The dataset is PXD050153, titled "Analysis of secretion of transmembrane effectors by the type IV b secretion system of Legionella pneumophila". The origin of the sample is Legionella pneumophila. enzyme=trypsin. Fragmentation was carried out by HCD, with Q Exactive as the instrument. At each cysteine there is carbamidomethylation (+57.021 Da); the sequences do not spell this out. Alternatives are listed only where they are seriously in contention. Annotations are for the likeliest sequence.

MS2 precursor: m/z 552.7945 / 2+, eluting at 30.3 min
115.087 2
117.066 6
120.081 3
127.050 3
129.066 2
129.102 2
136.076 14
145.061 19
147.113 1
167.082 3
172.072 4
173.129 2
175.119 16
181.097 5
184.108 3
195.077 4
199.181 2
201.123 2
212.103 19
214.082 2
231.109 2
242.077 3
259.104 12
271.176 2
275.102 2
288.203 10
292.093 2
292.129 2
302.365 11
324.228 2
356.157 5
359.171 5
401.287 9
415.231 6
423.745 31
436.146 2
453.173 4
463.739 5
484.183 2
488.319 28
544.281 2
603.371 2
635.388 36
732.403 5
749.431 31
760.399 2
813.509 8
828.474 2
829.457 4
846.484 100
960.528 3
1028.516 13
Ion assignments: 117.066 a2, 120.081 imm. F, 127.050 b2-H2O, 145.061 b2, 172.072 internal GN, 173.129 internal SL-CO, 175.119 y1, 184.108 internal NP-CO, 201.123 internal SL, 212.103 internal NP, 231.109 a3, 242.077 b3-NH3, 259.104 b3, 271.176 y2-NH3, 288.203 y2, 356.157 b4, 359.171 internal PNF, 401.287 y3, 415.231 y7-NH3²⁺, 423.745 y7²⁺, 453.173 b5-NH3, 488.319 y4, 544.281 prec-NH3²⁺, 635.388 y5, 732.403 y6-NH3, 749.431 y6, 828.474 y7-H2O, 829.457 y7-NH3, 846.484 y7, 960.528 y8
Sequences that fit: {"SGNPNFSLLR": "99%"}
Chemical formula: C48H77N15O15 | Matched intensity: 81% | Cleavages seen: 8 of 9 | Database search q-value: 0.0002 | Peptide ends: one end was not made by the enzyme | Order taken from the database: S1-G2